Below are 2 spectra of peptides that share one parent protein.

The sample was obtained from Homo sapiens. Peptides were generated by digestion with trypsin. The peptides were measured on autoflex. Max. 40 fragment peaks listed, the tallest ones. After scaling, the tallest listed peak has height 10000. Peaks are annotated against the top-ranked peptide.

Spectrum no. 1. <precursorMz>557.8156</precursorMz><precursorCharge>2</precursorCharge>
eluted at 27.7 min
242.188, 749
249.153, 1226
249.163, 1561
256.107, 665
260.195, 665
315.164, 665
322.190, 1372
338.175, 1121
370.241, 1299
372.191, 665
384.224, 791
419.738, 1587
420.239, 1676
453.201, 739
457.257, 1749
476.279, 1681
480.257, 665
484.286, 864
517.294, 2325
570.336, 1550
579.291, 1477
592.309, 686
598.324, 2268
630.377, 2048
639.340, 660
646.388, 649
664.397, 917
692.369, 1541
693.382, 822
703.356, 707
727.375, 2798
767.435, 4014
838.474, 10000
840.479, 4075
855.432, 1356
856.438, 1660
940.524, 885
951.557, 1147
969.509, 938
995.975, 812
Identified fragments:
y2 +LK: 260.195
y4 +EQ: 517.294
y5 +L: 630.377
y6 +H: 767.435
y6 2+: 384.224
y7 +A: 838.474
y7 2+: 419.738
y8 +L: 951.557
y8 2+: 476.279
b5: 598.324
b6 +E: 727.375
b7 +Q: 855.432
y3-H2O: 370.241
a2: 249.163
a5: 570.336
y7 2+ iso1: 420.239
Peptide: YLAHLEQLK
Conf.: 99%
Next best: nothing close

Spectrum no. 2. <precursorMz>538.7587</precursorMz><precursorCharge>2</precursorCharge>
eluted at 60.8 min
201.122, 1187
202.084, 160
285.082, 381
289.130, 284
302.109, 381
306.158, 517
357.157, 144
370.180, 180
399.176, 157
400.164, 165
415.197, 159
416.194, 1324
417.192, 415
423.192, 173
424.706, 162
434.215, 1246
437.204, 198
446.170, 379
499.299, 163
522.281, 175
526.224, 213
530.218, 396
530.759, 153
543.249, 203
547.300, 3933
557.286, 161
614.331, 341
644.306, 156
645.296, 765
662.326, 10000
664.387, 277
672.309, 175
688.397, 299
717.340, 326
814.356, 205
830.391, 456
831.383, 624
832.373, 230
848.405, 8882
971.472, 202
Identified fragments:
y2 +MR: 306.158
y3 +Q: 434.215
y4 +I: 547.300
y5 +D: 662.326
y6 +W: 848.405
y6 2+: 424.706
b3 +DIW: 415.197
b4 +D: 530.218
y2-NH3: 289.130
y3-NH3: 417.192
y5-NH3: 645.296
y6-H2O: 830.391
y6-NH3: 831.383
y6-NH3 2+: 416.194
a2: 201.122
Peptide: DIWDIQMR
Conf.: 99%
Next best: nothing close

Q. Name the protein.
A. Guanylate-binding protein 2 (GBP2, P32456).

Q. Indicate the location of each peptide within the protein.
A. YLAHLEQLK (244-252), DIWDIQMR (573-580).

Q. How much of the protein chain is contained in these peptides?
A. They cover 17 of 591 residues (3%).